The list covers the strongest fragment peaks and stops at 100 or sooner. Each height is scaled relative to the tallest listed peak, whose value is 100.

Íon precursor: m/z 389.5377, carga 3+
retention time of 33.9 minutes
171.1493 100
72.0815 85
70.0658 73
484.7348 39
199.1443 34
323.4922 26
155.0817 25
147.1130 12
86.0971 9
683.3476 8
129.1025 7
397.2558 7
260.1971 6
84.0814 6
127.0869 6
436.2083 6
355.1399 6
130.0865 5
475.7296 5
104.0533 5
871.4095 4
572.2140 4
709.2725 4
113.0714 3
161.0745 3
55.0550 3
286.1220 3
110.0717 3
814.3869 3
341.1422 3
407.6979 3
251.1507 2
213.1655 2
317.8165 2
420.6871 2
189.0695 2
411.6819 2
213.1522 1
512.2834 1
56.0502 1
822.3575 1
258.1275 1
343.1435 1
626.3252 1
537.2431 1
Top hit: VVPGMGNDHLK
ID confidence: 99%
Calculated monoisotopic mass: 1165.5914 Da
Mass error: -0.1 ppm
Intensity explained: 94%
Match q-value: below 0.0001
From protein: 6-phosphogluconate dehydrogenase, decarboxylating (CNAG_07561, J9VI11)
Precursor neutral mass: 1165.591 Da
Order not fixed by the main ion series: none
Labelled peaks:
- 70.0658: P immonium
- 72.0815: V immonium
- 84.0814: K-17 immonium
- 86.0971: L/I immonium
- 104.0533: M immonium
- 110.0717: H immonium
- 127.0869: PG-28 internal
- 129.1025: y1-18
- 130.0865: y1-17
- 147.1130: y1
- 155.0817: PG internal
- 161.0745: GM-28 internal
- 171.1493: a2
- 189.0695: GM internal
- 199.1443: b2
- 251.1507: HL internal
- 260.1971: y2
- 286.1220: PGM internal
- 323.4922: y9^3+
- 343.1435: PGMG internal
- 397.2558: y3
- 407.6979: y7^2+
- 436.2083: y8^2+
- 475.7296: y9-18^2+
- 484.7348: y9^2+
- 512.2834: y4
- 572.2140: PGMGND internal
- 626.3252: y5
- 683.3476: y6
- 814.3869: y7
- 871.4095: y8

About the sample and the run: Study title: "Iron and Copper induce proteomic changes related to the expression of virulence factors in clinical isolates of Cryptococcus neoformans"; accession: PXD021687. Organism(s): Cryptococcus neoformans VNI. Experimental condition: strain: clinical isolate 2807 (VNI); material: cytoplasmic protein extract of yeast cells; medium: minimal medium. Enzyme used for proteolysis: trypsin. These spectra were measured on Q Exactive HF.